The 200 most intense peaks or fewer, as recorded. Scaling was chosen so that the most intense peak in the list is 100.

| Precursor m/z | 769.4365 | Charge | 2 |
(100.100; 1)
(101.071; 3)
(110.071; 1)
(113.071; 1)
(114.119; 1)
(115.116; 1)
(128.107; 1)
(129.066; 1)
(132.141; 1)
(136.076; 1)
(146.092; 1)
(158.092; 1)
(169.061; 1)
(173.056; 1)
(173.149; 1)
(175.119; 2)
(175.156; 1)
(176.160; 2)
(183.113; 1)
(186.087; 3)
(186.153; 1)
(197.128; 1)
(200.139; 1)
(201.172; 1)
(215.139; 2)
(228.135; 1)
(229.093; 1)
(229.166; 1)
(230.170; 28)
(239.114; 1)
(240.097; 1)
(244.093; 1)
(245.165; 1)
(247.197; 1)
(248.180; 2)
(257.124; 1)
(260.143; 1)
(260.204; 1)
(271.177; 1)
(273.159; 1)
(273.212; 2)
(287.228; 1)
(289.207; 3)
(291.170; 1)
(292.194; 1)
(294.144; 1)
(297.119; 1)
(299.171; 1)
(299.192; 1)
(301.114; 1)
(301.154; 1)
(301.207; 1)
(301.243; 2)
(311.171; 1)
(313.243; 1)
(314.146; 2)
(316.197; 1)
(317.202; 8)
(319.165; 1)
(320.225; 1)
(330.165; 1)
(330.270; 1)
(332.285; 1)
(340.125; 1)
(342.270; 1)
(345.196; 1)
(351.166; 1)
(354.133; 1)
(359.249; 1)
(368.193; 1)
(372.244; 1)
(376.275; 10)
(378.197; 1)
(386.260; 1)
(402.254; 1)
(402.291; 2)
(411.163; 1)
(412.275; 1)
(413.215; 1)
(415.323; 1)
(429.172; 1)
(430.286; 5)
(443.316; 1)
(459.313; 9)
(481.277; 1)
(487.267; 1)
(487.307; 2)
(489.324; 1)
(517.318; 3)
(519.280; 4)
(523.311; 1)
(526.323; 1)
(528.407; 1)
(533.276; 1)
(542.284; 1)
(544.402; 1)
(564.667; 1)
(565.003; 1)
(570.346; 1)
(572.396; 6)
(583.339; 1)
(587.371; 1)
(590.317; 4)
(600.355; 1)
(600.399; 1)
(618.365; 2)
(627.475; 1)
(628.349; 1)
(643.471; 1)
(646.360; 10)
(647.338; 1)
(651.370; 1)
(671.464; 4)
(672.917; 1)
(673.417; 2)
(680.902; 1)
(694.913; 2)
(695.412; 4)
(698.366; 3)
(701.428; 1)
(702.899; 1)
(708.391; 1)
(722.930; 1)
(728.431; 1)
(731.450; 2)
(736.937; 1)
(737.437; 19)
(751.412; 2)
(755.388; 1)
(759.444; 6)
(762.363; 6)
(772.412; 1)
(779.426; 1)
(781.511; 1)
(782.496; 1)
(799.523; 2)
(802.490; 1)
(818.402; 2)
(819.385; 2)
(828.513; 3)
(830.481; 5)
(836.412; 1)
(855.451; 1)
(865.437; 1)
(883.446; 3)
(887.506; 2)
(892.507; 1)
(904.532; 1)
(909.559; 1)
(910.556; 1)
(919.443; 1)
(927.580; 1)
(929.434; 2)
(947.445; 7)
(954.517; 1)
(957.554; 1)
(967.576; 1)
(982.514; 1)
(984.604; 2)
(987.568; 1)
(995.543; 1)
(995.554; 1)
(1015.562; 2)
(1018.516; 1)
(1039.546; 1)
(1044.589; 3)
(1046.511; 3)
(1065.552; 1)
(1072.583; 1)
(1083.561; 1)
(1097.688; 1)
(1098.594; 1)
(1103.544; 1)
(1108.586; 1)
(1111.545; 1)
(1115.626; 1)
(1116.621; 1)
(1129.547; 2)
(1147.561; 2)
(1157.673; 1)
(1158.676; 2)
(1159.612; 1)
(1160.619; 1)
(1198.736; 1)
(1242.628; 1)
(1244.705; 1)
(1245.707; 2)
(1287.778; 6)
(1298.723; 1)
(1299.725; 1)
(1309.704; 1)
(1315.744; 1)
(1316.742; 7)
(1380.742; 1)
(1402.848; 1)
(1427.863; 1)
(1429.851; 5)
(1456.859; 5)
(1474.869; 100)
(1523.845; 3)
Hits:
1. [TMT6plex]-SLSELAGQM[Oxidation]K[TMT6plex] (firm)
Monoisotopic mass: 1536.8587 Da
Precursor mass error: -0.2 ppm
Intensity explained: 32%
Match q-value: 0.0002
Source protein: Phosphoglucosamine mutase (glmM, P65704)
Precursor neutral mass: 1536.858 Da
Annotated peaks:
376.28 y1 +K[TMT6plex]
523.31 y2 +M[Oxidation]
651.37 y3 +Q
708.39 y4 +G
779.43 y5 +A
892.51 y6 +L
1108.59 y8 +SE
317.20 b1 +[TMT6plex]-S
430.29 b2 +L
517.32 b3 +S
646.36 b4 +E
759.44 b5 +L
830.48 b6 +A
887.51 b7 +G
1015.56 b8 +Q
359.25 y1-NH3
459.31 y2-CH4SO
587.37 y3-CH4SO
828.51 y6-CH4SO
957.55 y7-CH4SO
1044.59 y8-CH4SO
1157.67 y9-CH4SO
412.28 b2-H2O
628.35 b4-H2O
1098.59 b9-CH4SO
289.21 a1
402.29 a2
489.32 a3
618.37 a4
731.45 a5
802.49 a6
987.57 a8
737.44 parent-CH4SO^2
101.07 immonium Q
230.17 whole tag

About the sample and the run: The sample comes from Staphylococcus aureus. Recorded for this sample: tmt mix: ticagrelor doses and temperatures (2D thermal proteome profiling). Cleavage enzyme: trypsin. Mass spectrometer used: Q Exactive.